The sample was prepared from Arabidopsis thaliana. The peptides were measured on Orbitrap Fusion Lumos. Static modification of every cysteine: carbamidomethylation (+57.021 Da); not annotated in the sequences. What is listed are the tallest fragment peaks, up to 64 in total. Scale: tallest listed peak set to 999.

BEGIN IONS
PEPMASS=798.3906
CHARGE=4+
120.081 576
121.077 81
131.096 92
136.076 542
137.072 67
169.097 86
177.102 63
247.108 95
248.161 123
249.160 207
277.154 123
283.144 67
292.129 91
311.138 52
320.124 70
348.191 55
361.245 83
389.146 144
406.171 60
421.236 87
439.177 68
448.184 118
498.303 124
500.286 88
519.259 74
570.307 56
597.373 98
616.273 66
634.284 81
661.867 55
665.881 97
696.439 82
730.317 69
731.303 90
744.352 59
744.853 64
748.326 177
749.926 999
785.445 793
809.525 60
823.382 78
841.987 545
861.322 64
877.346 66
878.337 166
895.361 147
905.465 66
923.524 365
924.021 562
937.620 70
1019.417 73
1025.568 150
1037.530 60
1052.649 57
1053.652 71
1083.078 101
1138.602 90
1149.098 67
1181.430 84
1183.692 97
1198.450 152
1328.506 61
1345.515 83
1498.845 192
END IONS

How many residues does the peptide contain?
27 residues.

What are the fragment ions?
248.161 (y2 +TK); 361.245 (y3 +I); 498.303 (y4 +H); 597.373 (y5 +V); 696.439 (y6 +V); 809.525 (y7 +L); 937.620 (y8 +K); 1052.649 (y9 +D); 1183.692 (y10 +M); 665.881 (y11++ +F); 1498.845 (y13 +PA); 749.926 (y13++); 500.286 (y13+++); 785.445 (y14++ +A); 841.987 (y15++ +I); 923.524 (y16++ +Y); 1025.568 (y18++ +GF); 1083.078 (y19++ +D); 292.129 (b2 +QY); 406.171 (b3 +N); 519.259 (b4 +L); 634.284 (b5 +D); 748.326 (b6 +N); 895.361 (b7 +M(ox)); 1198.450 (b10 +MDG); 1345.515 (b11 +F); 389.146 (b3-NH3); 616.273 (b5-H2O); 730.317 (b6-H2O); 731.303 (b6-NH3); 877.346 (b7-H2O); 878.337 (b7-NH3); 1181.430 (b10-NH3); 169.097 (internal AP); 249.160 (internal YI-CO); 277.154 (internal YI); 283.144 (internal FY-CO); 311.138 (internal FY); 320.124 (internal DGF); 348.191 (internal YIA); 120.081 (Imm-F); 136.076 (Imm-Y); 924.021 (y16++ M+1); 1053.652 (y9 M+1)

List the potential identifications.
QYNLDNM(ox)MDGFYIAPAFMDKLVVHITK
Posterior probability: 0.98

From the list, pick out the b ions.
b2, b3, b4, b5, b6, b7, b10 and b11.